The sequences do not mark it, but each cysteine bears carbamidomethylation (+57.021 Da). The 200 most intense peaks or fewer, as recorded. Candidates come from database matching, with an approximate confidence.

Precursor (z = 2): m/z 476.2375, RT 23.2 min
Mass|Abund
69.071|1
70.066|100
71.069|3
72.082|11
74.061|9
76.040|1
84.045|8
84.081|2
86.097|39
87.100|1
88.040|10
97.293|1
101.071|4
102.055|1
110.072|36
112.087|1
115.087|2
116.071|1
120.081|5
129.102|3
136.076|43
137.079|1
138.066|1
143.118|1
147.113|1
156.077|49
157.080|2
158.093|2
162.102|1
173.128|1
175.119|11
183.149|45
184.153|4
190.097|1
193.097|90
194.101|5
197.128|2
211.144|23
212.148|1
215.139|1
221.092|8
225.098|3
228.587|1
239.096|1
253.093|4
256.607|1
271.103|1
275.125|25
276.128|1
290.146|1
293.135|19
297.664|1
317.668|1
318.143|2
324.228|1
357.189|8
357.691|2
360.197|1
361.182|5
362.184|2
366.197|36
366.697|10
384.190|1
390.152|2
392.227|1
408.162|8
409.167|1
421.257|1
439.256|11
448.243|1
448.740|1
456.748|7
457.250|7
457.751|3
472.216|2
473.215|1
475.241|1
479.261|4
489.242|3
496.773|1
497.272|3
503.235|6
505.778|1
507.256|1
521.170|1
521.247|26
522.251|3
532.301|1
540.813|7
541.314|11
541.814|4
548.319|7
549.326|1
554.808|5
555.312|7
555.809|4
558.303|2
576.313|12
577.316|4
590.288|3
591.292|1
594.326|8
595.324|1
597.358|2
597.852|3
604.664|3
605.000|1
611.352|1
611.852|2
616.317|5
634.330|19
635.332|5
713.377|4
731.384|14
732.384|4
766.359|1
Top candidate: GYPLLDHH (99%)
Modifications: none
Formula: C44H62N12O12
Theoretical neutral mass: 950.4610 Da
Precursor error: -0.6 ppm
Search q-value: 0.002
Taxon: Caulobacter vibrioides
Observed mass: 950.460 Da
Specificity: one end was not made by the enzyme
Order taken from the database: G1-Y2
Annotated peaks: 70.066 [imm(P)] | 71.069 [imm(P) isotope] | 86.097 [imm(L/I)] | 87.100 [imm(L/I) isotope] | 88.040 [imm(D)] | 110.072 [imm(H)] | 136.076 [imm(Y)] | 137.079 [imm(Y) isotope] | 138.066 [y1-18] | 156.077 [y1] | 157.080 [y1 isotope] | 183.149 [int. PL-28] | 184.153 [int. PL-28 isotope] | 193.097 [a2] | 194.101 [a2 isotope] | 211.144 [int. PL] | 212.148 [int. PL isotope] | 221.092 [b2] | 225.098 [int. DH-28] | 253.093 [int. DH] | 275.125 [y2-18] | 276.128 [y2-18 isotope] | 290.146 [a3] | 293.135 [y2] | 317.668 [y5^2] | 318.143 [b3] | 324.228 [int. PLL] | 357.189 [y6-18^2] | 357.691 [y6-18^2 isotope] | 366.197 [y6^2] | 366.697 [y6^2 isotope] | 390.152 [y3-18] | 408.162 [y3] | 409.167 [y3 isotope] | 439.256 [int. PLLD] | 479.261 [int. LLDH] | 503.235 [y4-18] | 521.247 [y4] | 522.251 [y4 isotope] | 576.313 [int. PLLDH] | 577.316 [int. PLLDH isotope] | 616.317 [y5-18] | 634.330 [y5] | 635.332 [y5 isotope] | 713.377 [y6-18] | 731.384 [y6] | 732.384 [y6 isotope]

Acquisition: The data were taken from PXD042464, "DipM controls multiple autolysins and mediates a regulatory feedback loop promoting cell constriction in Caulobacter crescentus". Origin (species): Caulobacter vibrioides. The sample: strain: NA1000 derivative; material: cells; extract: anti-FLAG co-immunoprecipitation after formaldehyde crosslinking. Peptides were produced with trypsin as the protease. Setup: Q Exactive Plus, HCD.